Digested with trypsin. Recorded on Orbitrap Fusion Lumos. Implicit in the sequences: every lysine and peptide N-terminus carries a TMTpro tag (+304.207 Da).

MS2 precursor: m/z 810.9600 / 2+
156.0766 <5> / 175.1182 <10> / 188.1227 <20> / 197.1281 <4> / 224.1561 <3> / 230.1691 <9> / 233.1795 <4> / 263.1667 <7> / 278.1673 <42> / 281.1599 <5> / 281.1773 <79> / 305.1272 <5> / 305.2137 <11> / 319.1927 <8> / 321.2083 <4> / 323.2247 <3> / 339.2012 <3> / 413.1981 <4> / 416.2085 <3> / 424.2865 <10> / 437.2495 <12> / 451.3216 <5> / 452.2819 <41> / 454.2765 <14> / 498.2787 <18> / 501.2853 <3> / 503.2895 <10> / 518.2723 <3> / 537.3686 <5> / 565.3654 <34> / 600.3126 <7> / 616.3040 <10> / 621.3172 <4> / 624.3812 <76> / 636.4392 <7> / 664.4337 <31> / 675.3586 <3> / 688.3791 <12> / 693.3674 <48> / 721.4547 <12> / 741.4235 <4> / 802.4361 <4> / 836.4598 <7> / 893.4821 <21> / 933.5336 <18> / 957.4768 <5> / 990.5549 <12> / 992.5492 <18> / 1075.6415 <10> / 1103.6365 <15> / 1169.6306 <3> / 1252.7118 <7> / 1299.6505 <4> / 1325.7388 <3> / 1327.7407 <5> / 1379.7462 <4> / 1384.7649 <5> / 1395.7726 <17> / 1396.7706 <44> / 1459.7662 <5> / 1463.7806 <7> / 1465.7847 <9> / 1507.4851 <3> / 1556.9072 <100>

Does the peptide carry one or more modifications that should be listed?
Yes, this peptide has oxidation on M11.

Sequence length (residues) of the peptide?
12 residues long.

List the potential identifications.
#1 FLVGPDGIPVM[Oxidation]R: firm, 99%

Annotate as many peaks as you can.
y1 175.1182, y2-NH3 305.1272, tag ion 305.2137, a1 424.2865, b1 452.2819, y4-CH4SO 454.2765, y4 518.2723, a2 537.3686, b2 565.3654, y6-CH4SO 624.3812, a3 636.4392, b3 664.4337, y6 688.3791, b4 721.4547, precursor-NH3(2+) 802.4361, y8-CH4SO 836.4598, y9-CH4SO 893.4821, b6 933.5336, y9 957.4768, b7 990.5549, y10-CH4SO 992.5492, a8 1075.6415, b8 1103.6365, y11 1169.6306

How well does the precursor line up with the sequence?
+1.5 ppm, based on a calculated m/z of 810.9588.

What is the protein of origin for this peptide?
Epididymal secretory glutathione peroxidase (Gpx5, P21765), residues 186 to 197; number of other genes with the same peptide: 1.